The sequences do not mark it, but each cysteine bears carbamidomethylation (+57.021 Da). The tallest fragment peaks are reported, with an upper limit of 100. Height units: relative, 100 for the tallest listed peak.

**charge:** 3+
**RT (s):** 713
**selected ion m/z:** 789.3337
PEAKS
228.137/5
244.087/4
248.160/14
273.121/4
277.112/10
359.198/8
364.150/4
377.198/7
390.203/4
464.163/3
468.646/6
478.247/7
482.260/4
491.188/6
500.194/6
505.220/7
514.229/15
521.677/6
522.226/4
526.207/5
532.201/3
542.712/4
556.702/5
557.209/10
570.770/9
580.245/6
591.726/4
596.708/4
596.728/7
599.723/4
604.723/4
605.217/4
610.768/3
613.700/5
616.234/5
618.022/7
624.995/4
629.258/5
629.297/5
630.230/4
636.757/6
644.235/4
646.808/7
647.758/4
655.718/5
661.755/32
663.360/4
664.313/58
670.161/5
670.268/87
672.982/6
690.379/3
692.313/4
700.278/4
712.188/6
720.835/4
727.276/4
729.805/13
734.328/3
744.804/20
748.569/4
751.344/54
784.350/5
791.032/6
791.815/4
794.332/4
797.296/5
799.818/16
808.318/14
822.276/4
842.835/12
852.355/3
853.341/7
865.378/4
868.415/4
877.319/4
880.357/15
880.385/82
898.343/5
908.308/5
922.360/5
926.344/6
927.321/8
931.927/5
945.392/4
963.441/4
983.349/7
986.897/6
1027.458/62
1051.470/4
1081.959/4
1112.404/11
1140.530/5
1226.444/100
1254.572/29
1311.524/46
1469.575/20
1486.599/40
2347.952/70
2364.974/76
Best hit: NAQHECGEGENLFESGETETK
Confidence in the match: very strong, 99%
Mods: only the fixed ones
Backbone bonds with an ion: 14 of 20
Species: Saccharomyces cerevisiae
Order taken from the database: N1-E5, C6-G7, T20-K21
Peak identities:
| m/z | ion |
|---|---|
| 248.160 | y2 |
| 359.198 | y3-H2O |
| 364.150 | FES internal |
| 377.198 | y3 |
| 390.203 | LFE internal |
| 478.247 | y4 |
| 505.220 | y9-H2O^2 |
| 514.229 | y9^2 |
| 556.702 | b10^2 |
| 570.770 | y10^2 |
| 580.245 | b5 |
| 604.723 | b11-H2O^2 |
| 605.217 | b11-NH3^2 |
| 661.755 | b12-NH3^2 |
| 664.313 | y6 |
| 670.268 | b12^2 |
| 692.313 | y12^2 |
| 720.835 | y13^2 |
| 734.328 | y7-NH3 |
| 751.344 | y7 |
| 797.296 | b7 |
| 799.818 | b14-NH3^2 |
| 808.318 | b14^2 |
| 842.835 | b15-H2O^2 |
| 880.357 | b16^2 |
| 880.385 | y8 |
| 898.343 | a8 |
| 926.344 | b8 |
| 983.349 | b9 |
| 986.897 | b18-NH3^2 |
| 1027.458 | y9 |
| 1081.959 | y19-H2O^2 |
| 1112.404 | b10 |
| 1140.530 | y10 |
| 1226.444 | b11 |
| 1254.572 | y11 |
| 1469.575 | b13-NH3 |
| 1486.599 | b13 |

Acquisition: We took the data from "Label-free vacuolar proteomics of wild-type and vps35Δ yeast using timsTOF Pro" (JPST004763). organism=Saccharomyces cerevisiae. Isolated vacuoles digested with the iST kit; label-free DDA-PASEF on a timsTOF Pro; searched against UniProt yeast with PEAKS Studio X at 1% FDR. The sample: strain: BY4741; material: isolated vacuoles; genotype: vps35 deletion; time: stationary phase. Digestion protease: trypsin. Measurements were performed with timsTOF Pro as the instrument.